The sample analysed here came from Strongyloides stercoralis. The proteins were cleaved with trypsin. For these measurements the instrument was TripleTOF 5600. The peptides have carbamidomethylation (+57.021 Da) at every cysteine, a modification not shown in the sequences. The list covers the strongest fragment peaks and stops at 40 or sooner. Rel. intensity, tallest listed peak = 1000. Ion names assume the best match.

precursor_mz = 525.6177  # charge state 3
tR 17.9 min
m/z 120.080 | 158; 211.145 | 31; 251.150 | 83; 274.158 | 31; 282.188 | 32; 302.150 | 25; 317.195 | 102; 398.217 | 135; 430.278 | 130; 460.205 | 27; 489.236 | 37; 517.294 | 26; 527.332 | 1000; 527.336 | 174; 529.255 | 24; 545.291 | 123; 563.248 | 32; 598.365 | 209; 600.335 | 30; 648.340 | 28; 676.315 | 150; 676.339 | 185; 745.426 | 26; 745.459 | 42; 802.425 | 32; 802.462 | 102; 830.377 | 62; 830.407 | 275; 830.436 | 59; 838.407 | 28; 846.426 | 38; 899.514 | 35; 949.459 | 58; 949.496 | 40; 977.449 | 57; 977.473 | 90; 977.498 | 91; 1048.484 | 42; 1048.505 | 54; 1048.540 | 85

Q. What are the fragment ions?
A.
- F immonium, 120.080
- internal PL, 211.145
- b2, 251.150
- internal PGF, 302.150
- y3, 317.195
- b3, 398.217
- y4, 430.278
- b8 2+, 489.236
- a4, 517.294
- y5, 527.332
- b4, 545.291
- internal HFFM, 563.248
- y6, 598.365
- b5, 676.339
- y7, 745.426
- y8, 802.462
- b7, 830.407
- y9, 899.514
- b8, 977.473
- b9, 1048.505

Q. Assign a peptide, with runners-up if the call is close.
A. LHFFMPGFAPLAAR
Confidence: secure, 99%

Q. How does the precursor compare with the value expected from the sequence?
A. The m/z should be 525.6149 in theory, so the error is +5.4 ppm.

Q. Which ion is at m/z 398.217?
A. Identity of m/z 398.217: b3 - the first 3 residues (LHF), charge 1+.

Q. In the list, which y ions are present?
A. y3, y4, y5, y6, y7, y8 and y9.